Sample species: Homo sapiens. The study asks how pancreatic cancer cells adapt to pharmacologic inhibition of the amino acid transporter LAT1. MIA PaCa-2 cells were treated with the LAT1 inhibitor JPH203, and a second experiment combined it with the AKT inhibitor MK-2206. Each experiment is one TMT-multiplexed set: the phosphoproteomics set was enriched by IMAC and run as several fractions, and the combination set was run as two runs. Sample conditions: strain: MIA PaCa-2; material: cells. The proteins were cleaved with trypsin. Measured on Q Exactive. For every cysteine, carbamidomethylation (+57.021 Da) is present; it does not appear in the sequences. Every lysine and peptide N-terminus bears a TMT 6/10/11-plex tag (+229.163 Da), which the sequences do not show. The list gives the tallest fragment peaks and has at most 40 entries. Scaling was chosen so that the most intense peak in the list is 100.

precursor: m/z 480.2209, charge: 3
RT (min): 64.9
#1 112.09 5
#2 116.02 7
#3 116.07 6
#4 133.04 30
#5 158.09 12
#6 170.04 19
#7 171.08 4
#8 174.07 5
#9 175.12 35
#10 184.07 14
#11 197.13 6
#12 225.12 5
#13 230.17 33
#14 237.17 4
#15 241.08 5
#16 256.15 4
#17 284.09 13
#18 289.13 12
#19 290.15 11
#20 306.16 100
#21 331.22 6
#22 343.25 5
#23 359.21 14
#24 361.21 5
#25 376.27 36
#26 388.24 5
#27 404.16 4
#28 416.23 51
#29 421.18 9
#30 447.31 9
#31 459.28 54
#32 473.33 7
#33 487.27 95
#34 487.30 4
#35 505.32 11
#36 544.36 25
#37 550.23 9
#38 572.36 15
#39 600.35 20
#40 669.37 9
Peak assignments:
| m/z | ion |
|---|---|
| 112.09 | imm. R-NH3 |
| 133.04 | imm. C(cam) |
| 158.09 | y1-NH3 |
| 175.12 | y1 |
| 230.17 | intact tag |
| 289.13 | y2-NH3 |
| 306.16 | y2 |
| 331.22 | a1 |
| 359.21 | b1 |
| 388.24 | a2 |
| 404.16 | y3-NH3 |
| 416.23 | b2 |
| 421.18 | y3 |
| 459.28 | a3 |
| 487.27 | b3 |
| 550.23 | y4 |
| 572.36 | a4 |
| 600.35 | b4 |
Peptide candidates:
- EGALCEEN[Deamidated]MR | confident, 99%
Formula: C54[13C]4H96N15[15N]O22S2 | Theoretical neutral mass: 1437.6431 Da | Precursor error: -1.6 ppm | Explained intensity: 70% | Bonds covered: 8 of 9 | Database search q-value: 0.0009 | From protein: Elongation factor 2 (EEF2, P13639) | Location: 689-698